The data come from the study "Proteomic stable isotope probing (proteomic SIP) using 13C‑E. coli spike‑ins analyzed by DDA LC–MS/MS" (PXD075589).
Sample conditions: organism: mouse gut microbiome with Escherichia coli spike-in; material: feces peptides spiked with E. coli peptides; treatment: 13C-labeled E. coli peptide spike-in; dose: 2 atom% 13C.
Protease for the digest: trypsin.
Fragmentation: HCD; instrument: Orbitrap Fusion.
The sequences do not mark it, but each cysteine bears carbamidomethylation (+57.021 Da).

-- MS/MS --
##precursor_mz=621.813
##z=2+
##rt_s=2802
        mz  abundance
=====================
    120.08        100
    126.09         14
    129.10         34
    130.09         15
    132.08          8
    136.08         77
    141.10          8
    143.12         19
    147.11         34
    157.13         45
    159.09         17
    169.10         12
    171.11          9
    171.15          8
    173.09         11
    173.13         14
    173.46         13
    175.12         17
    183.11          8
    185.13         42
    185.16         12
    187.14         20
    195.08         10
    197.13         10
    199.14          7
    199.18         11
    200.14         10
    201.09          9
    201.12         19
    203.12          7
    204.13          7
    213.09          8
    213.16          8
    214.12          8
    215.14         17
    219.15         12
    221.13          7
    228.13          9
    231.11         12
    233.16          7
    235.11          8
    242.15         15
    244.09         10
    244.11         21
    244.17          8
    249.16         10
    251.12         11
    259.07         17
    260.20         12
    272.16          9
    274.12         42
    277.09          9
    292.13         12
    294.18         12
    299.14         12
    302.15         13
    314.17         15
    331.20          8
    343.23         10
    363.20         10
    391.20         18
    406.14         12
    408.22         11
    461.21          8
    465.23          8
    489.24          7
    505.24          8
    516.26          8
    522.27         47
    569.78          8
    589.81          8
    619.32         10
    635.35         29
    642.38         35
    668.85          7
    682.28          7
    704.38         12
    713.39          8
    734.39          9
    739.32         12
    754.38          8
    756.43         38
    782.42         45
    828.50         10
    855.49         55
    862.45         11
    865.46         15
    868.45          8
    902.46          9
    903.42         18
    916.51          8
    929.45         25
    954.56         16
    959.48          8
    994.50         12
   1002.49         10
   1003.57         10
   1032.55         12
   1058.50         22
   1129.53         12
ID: LAEM[Oxidation]FINNFK (confidence 99%)
Formula: C57H87N13O16S; Theoretical neutral mass: 1241.6114 Da; Measured neutral mass: 1241.611 Da; Order taken from the database: none
Peak identities: immonium F at 120.08 | y4+ at 522.27 | y6+ at 782.42 | a2+ at 157.13 | b2+ at 185.13 | y1-H2O+ at 129.10 | y1+ at 147.11 | y5+ at 635.35 | y7+ at 929.45 | y8+ at 1058.50 | y3-NH3+ at 391.20 | y1-NH3+ at 130.09 | y7-CH4SO+ at 865.46 | b3+ at 314.17 | y2+ at 294.18 | y8-CH4SO+ at 994.50 | y9+ at 1129.53 | y3+ at 408.22 | p-CH4SO++ at 589.81 | y7++ at 465.23 | y4-NH3+ at 505.24 | b4+ at 461.21 | int FINN at 489.24